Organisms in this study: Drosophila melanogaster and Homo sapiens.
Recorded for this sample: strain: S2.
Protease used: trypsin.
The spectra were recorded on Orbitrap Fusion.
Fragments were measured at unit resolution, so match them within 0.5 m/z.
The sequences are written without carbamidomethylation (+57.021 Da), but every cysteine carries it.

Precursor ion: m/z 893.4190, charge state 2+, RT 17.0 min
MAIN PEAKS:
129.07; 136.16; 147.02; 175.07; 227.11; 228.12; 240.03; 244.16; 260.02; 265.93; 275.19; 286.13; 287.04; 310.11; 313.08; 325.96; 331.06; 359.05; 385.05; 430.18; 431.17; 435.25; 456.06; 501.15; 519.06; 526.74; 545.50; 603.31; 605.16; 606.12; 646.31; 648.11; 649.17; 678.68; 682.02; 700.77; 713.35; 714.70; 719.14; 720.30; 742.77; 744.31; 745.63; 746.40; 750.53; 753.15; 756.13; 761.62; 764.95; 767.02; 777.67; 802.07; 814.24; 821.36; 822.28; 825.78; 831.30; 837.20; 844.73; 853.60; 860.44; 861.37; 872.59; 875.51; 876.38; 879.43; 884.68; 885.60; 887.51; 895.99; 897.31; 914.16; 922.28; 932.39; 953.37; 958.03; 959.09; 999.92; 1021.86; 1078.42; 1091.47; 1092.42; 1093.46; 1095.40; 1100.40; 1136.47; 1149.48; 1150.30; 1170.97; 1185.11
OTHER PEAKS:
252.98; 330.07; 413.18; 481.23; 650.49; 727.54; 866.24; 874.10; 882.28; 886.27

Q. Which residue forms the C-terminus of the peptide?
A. That is lysine (K).

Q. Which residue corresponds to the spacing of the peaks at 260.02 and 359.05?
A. Taking the difference yields 99.03, in agreement with valine (V), residue mass 99.07.

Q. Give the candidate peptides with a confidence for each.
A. SGDVATCYADATLADKK [99%]

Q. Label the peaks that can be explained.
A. y1-H2O at 129.07; Imm-Y at 136.16; y1 at 147.02; b3 at 260.02; y2 at 275.19; b4 at 359.05; b5 at 430.18; y15(2+) at 821.36; parent-H2O(2+) at 884.68; a9 at 897.31; y9 at 932.39; y10-NH3 at 1078.42; y10 at 1095.40

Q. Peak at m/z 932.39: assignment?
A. It is y9 at m/z 932.39: the last 9 residues (ADATLADKK), charge 1+.

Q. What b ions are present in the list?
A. b3, b4 and b5.

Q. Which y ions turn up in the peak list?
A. y1, y2, y9, y10 and y15.